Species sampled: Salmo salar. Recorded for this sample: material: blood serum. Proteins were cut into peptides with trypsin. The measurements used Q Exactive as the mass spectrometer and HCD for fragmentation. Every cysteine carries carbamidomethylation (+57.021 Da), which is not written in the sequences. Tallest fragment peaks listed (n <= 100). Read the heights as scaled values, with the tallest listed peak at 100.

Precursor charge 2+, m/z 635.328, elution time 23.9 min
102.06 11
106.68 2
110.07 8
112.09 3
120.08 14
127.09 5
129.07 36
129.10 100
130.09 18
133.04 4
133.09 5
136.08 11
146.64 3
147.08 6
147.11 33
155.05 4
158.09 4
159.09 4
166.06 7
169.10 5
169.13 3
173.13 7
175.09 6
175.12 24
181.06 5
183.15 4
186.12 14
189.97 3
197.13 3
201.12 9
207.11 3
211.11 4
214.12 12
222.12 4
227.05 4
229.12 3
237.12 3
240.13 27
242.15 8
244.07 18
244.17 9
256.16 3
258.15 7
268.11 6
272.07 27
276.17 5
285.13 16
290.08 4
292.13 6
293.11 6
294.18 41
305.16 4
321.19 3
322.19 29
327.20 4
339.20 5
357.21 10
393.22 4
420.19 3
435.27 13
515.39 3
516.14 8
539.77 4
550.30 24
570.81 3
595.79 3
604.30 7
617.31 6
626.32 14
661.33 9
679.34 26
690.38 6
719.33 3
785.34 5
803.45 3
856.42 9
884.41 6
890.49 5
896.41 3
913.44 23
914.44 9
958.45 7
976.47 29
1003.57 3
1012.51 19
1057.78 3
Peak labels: [(102.06, "a1"), (120.08, "immonium F"), (129.10, "y1-H2O"), (130.09, "y1-NH3"), (147.11, "y1"), (240.13, "b2-H2O"), (258.15, "b2"), (276.17, "y2-H2O"), (294.18, "y2"), (339.20, "b3-H2O"), (357.21, "b3"), (570.81, "y10^2"), (626.32, "p-H2O^2"), (856.42, "y7"), (896.41, "y8-NH3"), (913.44, "y8"), (976.47, "b9"), (1012.51, "y9")]
Candidate peptides: {"EKVGPLTNDFK + a sodium ion in place of a proton (+21.982 Da) (site open)": "fairly high, 90%"}
Protein match: Apolipoprotein A-I (APOA1, B5XBH3) | Location: 225-235 | Taxon: Salmo salar | Measured neutral mass: 1268.641 Da